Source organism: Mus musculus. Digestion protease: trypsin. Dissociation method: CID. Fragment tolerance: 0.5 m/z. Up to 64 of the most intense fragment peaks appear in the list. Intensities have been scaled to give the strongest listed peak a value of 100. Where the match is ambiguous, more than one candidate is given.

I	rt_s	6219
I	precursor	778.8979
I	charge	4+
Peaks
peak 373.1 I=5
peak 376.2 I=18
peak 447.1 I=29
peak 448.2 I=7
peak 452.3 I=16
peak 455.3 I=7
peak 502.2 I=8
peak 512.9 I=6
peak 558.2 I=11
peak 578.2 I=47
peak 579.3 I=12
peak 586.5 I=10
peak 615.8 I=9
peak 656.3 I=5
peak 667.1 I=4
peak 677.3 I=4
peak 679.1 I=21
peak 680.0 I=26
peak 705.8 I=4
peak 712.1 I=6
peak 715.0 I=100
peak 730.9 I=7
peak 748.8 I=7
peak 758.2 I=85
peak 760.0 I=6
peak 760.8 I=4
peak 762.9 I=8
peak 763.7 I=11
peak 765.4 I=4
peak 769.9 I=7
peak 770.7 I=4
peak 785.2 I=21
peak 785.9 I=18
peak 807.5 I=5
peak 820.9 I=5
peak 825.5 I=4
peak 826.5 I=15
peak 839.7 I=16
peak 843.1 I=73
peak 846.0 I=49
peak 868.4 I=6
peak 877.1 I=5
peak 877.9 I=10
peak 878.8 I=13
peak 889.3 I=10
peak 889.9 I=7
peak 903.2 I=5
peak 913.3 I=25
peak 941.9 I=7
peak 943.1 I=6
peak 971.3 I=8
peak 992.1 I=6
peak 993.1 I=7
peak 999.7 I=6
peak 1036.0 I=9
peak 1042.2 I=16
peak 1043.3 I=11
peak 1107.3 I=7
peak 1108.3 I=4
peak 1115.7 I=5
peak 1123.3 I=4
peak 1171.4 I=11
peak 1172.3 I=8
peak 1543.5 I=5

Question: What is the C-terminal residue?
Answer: K (lysine).

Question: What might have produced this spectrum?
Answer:
#1 (tmt)-VWGNVGTVEWADPIEDPDPEVMAK(tmt): 99%

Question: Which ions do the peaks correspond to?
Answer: 376.2: y1 | 447.1: y2 | 578.2: y3 | 677.3: y4 | 903.2: y6 | 452.3: y6++ | 558.2: y8++ | 615.8: y9++ | 785.9: y12++ | 843.1: y13++ | 878.8: y14++ | 971.3: y15++ | 1036.0: y16++ | 1042.2: b8 | 1171.4: b9 | 586.5: b9++ | 715.0: b11++ | 1543.5: b12 | 820.9: b13++ | 941.9: b15++ | 868.4: b14-H2O++ | 448.2: y2 iso1 | 579.3: y3 iso1 | 1043.3: b8 iso1 | 1172.3: b9 iso1

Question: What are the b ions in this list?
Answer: b8, b9, b11, b12, b13 and b15.

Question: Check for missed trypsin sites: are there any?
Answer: Missed cleavages: none.